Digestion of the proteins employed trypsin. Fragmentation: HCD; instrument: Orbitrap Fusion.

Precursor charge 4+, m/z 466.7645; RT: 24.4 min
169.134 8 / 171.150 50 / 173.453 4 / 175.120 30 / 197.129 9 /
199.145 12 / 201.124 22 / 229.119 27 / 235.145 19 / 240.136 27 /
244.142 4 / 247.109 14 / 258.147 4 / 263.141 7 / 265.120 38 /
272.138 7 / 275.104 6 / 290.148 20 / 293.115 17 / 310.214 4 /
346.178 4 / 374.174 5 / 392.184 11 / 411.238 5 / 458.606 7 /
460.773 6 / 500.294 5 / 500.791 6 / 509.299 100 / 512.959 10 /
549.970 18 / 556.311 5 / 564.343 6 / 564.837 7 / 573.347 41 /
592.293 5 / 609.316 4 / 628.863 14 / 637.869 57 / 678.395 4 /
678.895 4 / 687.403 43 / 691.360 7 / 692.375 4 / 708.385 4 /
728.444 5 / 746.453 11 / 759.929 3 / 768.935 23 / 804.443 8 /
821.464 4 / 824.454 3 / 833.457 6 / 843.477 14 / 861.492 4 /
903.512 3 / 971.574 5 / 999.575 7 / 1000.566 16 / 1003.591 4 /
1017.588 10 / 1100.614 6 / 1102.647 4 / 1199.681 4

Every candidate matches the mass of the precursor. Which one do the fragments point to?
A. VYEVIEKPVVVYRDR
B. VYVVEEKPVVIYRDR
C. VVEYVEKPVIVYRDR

The answer is C. Matching b and y ions: 8 for A, 11 for B and 17 for C.

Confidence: 99%
Interpreted peaks: 509.30 y8(2+), 637.87 y10(2+), 171.15 a2, 687.40 y11(2+), 573.35 y9(2+), 265.12 int(EY-28), 175.12 y1, 229.12 int(VE), 240.14 int(EK-18), 768.94 y12(2+), 201.12 int(VE-28), 290.15 y2, 235.15 int(YV-28), 293.12 int(EY), 1000.57 y8-17, 628.86 y10-18(2+), 199.15 b2, 392.18 int(VEY), 512.96 y12(3+), 1017.59 y8, 197.13 int(PV), 169.13 int(PV-28), 804.44 y6-17, 691.36 y5-17, 999.58 y8-18, 272.14 y2-18, 458.61 y11(3+), 263.14 int(YV), 564.84 y9-17(2+), 460.77 y7(2+), 833.46 y13(2+), 564.34 y9-18(2+), 275.10 int(EY-18), 500.79 y8-18(2+) M+1, 592.29 y4-17, 374.17 int(VEY-18), 411.24 y6(2+), 500.29 y8-18(2+), 310.21 int(PVI), 708.39 y5, 258.15 int(EK), 821.46 y6, 609.32 y4, 678.90 y11-17(2+), 346.18 y5-17(2+), 678.40 y11-18(2+), 903.51 y7-17, 759.93 y12-18(2+), 824.45 y13-18(2+)